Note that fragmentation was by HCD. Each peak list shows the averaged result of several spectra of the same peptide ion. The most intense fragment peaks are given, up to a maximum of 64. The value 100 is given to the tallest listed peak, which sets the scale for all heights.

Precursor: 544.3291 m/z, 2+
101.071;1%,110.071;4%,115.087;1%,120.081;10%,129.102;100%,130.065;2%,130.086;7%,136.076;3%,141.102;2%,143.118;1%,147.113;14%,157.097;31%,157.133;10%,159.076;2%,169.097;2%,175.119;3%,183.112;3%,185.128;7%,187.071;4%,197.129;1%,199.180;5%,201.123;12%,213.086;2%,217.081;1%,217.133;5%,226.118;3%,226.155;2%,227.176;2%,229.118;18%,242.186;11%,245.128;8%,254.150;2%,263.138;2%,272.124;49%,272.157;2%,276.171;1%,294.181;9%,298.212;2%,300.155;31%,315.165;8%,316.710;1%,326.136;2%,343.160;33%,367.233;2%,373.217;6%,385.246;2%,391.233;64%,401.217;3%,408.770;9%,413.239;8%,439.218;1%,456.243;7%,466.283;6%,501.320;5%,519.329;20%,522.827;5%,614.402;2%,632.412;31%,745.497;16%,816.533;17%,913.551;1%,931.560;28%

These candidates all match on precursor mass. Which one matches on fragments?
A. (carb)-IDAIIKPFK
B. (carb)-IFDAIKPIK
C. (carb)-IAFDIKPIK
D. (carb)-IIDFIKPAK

Answer: A
Matched b and y fragment ions: 15 for A, 4 for B, 4 for C and 4 for D.

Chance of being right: 99%
Fragment annotation:
120.081 → imm(F)
129.102 → a1
130.086 → y1-NH3
147.113 → y1
157.097 → b1
157.133 → int AI-CO
159.076 → int DA-CO
185.128 → int AI
187.071 → int DA
199.180 → int II-CO
217.133 → int PF-CO
226.155 → int KP
227.176 → int II
242.186 → int IK
245.128 → int PF
272.124 → b2
276.171 → y2-H2O
294.181 → y2
298.212 → int AII
300.155 → int DAI
315.165 → a3
316.710 → y5++
343.160 → b3
373.217 → y3-H2O
391.233 → y3
408.770 → y7++
413.239 → int DAII
456.243 → b4
466.283 → y8++
501.320 → y4-H2O
519.329 → y4
632.412 → y5
745.497 → y6
816.533 → y7
913.551 → y8-H2O
931.560 → y8